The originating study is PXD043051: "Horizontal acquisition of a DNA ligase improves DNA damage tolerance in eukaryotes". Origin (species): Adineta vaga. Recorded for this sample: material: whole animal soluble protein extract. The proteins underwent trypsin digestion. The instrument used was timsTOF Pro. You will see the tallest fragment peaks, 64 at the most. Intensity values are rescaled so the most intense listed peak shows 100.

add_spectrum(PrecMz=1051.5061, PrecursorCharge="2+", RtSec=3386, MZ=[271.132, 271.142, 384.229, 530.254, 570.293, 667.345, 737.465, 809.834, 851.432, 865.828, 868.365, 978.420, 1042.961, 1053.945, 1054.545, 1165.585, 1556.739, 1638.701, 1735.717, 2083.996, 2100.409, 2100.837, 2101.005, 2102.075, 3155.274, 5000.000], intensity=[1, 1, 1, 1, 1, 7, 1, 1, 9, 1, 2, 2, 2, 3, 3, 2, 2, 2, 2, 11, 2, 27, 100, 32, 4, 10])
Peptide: QAAIYSSTDSNLPSPPYYK
How sure: highly likely
Alternative assignments: none
Mods: none; Theoretical neutral mass: 2101.0004 Da; Error: -1.3 ppm; Bonds covered: 6 of 18; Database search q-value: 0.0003; Order not fixed by the main ion series: Q1-A3, Y5-D9, S10-L12, P13-S14, P16-K19
Assignments:
ion	m/z
y4	570.293
y5	667.345
y7	851.432
y10	1165.585
b3	271.142
b4	384.229
b5-NH3	530.254